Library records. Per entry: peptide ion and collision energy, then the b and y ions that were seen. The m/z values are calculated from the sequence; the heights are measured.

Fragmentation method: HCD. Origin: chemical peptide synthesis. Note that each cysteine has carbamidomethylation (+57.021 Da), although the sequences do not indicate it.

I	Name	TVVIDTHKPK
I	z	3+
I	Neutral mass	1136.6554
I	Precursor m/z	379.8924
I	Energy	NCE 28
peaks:
469.277	100 y8 2+,
725.394	56 y6,
419.743	46 y7 2+,
201.123	33 b2,
244.166	16 y2,
838.478	15 y7,
363.201	13 y6 2+,
305.687	12 y5 2+,
610.367	12 y5,
518.811	12 y9 2+,
372.261	9 y3,
509.319	6 y4,
147.113	6 y1,
300.192	2 b3,
255.163	2 y4 2+

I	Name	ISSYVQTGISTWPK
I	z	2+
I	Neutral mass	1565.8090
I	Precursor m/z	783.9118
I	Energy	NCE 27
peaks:
1017.536	100 y9,
889.478	68 y8,
788.430	57 y7,
244.166	57 y2,
1116.605	55 y10,
618.325	38 y5,
201.123	22 b2,
1366.700	19 y12,
550.287	19 b5,
430.245	18 y3,
451.219	13 b4,
1279.668	13 y11,
731.409	11 y6,
1453.732	11 y13,
288.155	11 b3,
531.293	8 y4,
678.346	6 b6,
558.806	5 y10 2+,
147.113	4 y1,
949.499	4 b9,
836.415	4 b8,
509.272	4 y9 2+,
779.393	4 b7,
683.854	3 y12 2+,
727.370	3 y13 2+,
640.338	2 y11 2+,
445.243	1 y8 2+,
1323.658	1 b12,
1036.531	1 b10

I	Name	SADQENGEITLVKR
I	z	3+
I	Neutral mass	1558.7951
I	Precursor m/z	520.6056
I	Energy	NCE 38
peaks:
616.414	100 y5,
159.076	58 b2,
729.498	52 y6,
175.119	52 y1,
402.282	39 y3,
515.366	35 y4,
303.214	27 y2,
915.562	26 y8,
1029.605	18 y9,
274.103	12 b3,
858.541	11 y7,
1158.648	9 y10,
308.711	9 y5 2+,
458.285	8 y8 2+,
579.828	6 y10 2+,
365.253	6 y6 2+,
515.306	5 y9 2+,
258.187	5 y4 2+,
701.370	5 y12 2+,
402.162	3 b4,
429.774	3 y7 2+,
702.269	2 b7,
693.349	2 b13 2+,
643.857	2 y11 2+,
831.312	2 b8,
645.247	2 b6,
201.645	1 y3 2+

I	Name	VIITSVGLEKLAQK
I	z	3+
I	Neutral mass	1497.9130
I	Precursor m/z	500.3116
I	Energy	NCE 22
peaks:
643.888	100 y12 2+,
213.160	21 b2,
587.346	19 y11 2+,
700.430	8 y13 2+,
536.822	5 y10 2+,
326.244	2 b3,
493.306	1 y9 2+,
886.536	1 y8,
443.771	1 y8 2+,
147.113	1 y1,
427.292	1 b4,
346.208	1 y3,
716.430	1 y6,
459.293	1 y4,
1072.636	1 y10,
829.514	1 y7,
275.171	1 y2,
985.604	1 y9,
415.261	1 y7 2+

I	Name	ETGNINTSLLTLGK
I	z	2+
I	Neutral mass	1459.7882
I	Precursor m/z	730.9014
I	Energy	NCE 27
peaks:
946.557	100 y9,
832.514	36 y8,
418.266	34 y4,
204.134	30 y2,
1059.641	24 y10,
731.466	23 y7,
317.218	20 y3,
1230.705	18 y12,
531.350	16 y5,
402.162	13 b4,
515.246	11 b5,
644.434	10 y6,
231.098	7 b2,
1173.684	5 y11,
147.113	3 y1,
666.380	3 y13 2+,
629.289	2 b6,
288.119	2 b3,
615.856	1 y12 2+,
1043.537	1 b10,
530.324	1 y10 2+,
1144.584	1 b11,
1257.668	1 b12,
817.369	1 b8

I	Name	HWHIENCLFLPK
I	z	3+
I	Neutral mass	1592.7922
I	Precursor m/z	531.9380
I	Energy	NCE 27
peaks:
244.166	100 y2,
489.206	70 b7 2+,
545.748	62 b8 2+,
619.282	53 b9 2+,
352.169	52 b5 2+,
461.204	46 b3,
891.476	34 y7,
504.318	22 y4,
409.191	22 b6 2+,
1020.518	18 y8,
617.402	17 y5,
777.433	16 y6,
357.250	16 y3,
287.648	13 b4 2+,
324.146	13 b2,
147.113	12 y1,
728.874	11 y11 2+,
675.824	11 b10 2+,
574.288	10 b4,
231.106	9 b3 2+,
1090.489	8 b8,
1237.557	8 b9,
703.331	7 b5,
817.374	6 b6,
977.405	5 b7,
389.220	5 y6 2+,
567.305	4 y9 2+,
446.241	3 y7 2+,
1133.602	3 y9,
635.834	3 y10 2+,
510.763	2 y8 2+,
1350.641	1 b10

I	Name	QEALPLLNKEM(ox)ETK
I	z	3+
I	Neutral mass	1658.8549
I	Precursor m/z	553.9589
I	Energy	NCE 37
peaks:
609.824	100 y10 2+,
248.160	88 y2,
895.419	61 y7,
1008.503	58 y8,
147.113	56 y1,
653.281	39 y5,
781.376	33 y6,
504.755	31 y8 2+,
561.297	31 y9 2+,
524.238	31 y4,
329.146	25 b3,
258.108	19 b2,
448.213	19 y7 2+,
442.230	17 b4,
1121.587	15 y9,
1218.640	11 y10,
391.192	10 y6 2+,
189.105	9 y3 2+,
377.203	9 y3,
539.282	8 b5,
568.819	7 b10 2+,
666.366	6 y11 2+,
652.366	5 b6

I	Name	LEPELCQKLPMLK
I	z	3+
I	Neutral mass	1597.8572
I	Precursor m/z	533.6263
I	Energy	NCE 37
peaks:
488.290	100 y4,
243.134	50 b2,
260.197	38 y2,
147.113	34 y1,
678.873	26 y11 2+,
340.187	25 b3,
601.374	23 y5,
1017.558	19 y8,
565.825	13 y9 2+,
391.237	12 y3,
729.469	12 y6,
1130.642	12 y9,
509.283	12 y8 2+,
630.346	11 y10 2+,
857.528	11 y7,
1259.685	2 y10

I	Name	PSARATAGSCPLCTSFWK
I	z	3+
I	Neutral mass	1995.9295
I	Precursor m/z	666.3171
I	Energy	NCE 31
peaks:
1038.508	100 y8,
519.758	75 y8 2+,
828.371	65 y6,
799.406	54 b9,
959.436	35 b10,
712.374	30 b8,
941.455	26 y7,
668.340	25 y5,
147.113	24 y1,
400.206	23 b9 2+,
333.192	22 y2,
480.222	22 b10 2+,
567.293	18 y4,
655.352	14 b7,
585.290	10 b12 2+,
356.690	8 b8 2+,
528.748	8 b11 2+,
950.446	7 y17 2+,
185.092	7 b2,
1169.573	6 b12,
584.315	6 b6,
906.930	5 y16 2+,
412.230	4 b4,
328.180	3 b7 2+,
1198.538	3 y9,
292.661	3 b6 2+,
414.689	3 y6 2+,
256.129	2 b3